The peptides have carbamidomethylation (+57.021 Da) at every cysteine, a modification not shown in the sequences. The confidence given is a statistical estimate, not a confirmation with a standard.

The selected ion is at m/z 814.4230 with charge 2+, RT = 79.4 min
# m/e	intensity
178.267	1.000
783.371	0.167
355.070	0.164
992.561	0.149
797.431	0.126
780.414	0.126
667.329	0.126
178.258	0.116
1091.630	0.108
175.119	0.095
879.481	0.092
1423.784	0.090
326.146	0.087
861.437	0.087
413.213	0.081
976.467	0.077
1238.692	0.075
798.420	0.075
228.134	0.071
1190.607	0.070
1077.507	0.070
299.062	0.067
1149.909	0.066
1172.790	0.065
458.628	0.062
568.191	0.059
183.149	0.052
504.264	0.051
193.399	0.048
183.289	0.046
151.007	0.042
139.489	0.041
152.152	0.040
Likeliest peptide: GM(ox)GGAFVLVLYDELK
Confidence in the match: low, 50%
Competing matches: GM(ox)GGAFVLVLYDEIK (low, 50%)
The I/L forms fit the peaks equally well.
Precursor neutral mass: 1626.831 Da
Assignments for the first candidate: 326.146 (b5-CH4SO) | 504.264 (y4) | 667.329 (y5) | 780.414 (y6) | 879.481 (y7) | 992.561 (y8) | 1091.630 (y9) | 1238.692 (y10) | 1423.784 (y13)

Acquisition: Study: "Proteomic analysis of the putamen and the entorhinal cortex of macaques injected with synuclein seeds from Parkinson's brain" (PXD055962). The sample: organism: Papio (baboon). Enzymatic digestion was performed using trypsin. Spectra from Orbitrap Fusion Lumos, fragmentation method HCD.